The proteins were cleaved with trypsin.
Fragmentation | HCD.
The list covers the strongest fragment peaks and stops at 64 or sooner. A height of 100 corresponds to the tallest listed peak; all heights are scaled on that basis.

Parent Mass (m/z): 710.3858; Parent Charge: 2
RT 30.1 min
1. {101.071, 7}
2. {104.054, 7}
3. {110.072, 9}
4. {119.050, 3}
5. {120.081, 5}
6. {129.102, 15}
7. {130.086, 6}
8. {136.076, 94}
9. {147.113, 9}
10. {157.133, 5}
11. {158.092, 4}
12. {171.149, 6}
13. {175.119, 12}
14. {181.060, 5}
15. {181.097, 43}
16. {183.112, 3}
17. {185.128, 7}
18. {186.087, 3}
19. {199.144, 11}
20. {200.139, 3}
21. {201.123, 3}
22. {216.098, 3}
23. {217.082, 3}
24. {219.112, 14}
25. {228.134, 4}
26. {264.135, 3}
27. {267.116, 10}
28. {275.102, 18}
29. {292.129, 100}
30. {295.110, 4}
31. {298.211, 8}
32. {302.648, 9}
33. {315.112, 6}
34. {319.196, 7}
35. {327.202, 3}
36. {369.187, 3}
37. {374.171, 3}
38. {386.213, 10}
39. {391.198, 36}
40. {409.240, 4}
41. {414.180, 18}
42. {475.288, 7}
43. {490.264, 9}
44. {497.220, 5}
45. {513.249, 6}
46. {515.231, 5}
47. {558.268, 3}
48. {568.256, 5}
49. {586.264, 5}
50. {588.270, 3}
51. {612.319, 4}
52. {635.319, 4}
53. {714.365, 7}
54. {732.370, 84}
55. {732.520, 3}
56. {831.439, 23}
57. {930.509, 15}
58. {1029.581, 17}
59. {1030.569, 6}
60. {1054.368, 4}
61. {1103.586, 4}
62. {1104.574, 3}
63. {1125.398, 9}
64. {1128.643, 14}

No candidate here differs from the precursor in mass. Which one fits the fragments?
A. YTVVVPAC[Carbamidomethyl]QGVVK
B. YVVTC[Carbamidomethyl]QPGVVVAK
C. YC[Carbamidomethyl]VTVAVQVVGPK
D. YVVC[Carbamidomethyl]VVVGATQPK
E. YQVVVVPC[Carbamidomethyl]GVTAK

It is E, YQVVVVPC[Carbamidomethyl]GVTAK. The number of matched b and y ions is 1 for A, 1 for B, 1 for C, 1 for D and 12 for E.

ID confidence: 99%
Ion assignments: y1 = 147.113, y3 = 319.196, y5 = 475.288, y6 = 635.319, y7 = 732.370, y8 = 831.439, y9 = 930.509, y10 = 1029.581, y11 = 1128.643, b2 = 292.129, b3 = 391.198, b4 = 490.264, y1-H2O = 129.102, y1-NH3 = 130.086, y2-H2O = 200.139, y2-NH3 = 201.123, y7-H2O = 714.365, b2-NH3 = 275.102, b3-NH3 = 374.171, a2 = 264.135, internal-VV-CO = 171.149, internal-VV = 199.144, internal-QV = 228.134, internal-VVV = 298.211, internal-PC[Carbamidomethyl]G = 315.112, internal-QVV = 327.202, internal-VPC[Carbamidomethyl]G = 414.180, internal-PC[Carbamidomethyl]GVT = 515.231, internal-PC[Carbamidomethyl]GVTA = 586.264, Imm-Q = 101.071, Imm-Y = 136.076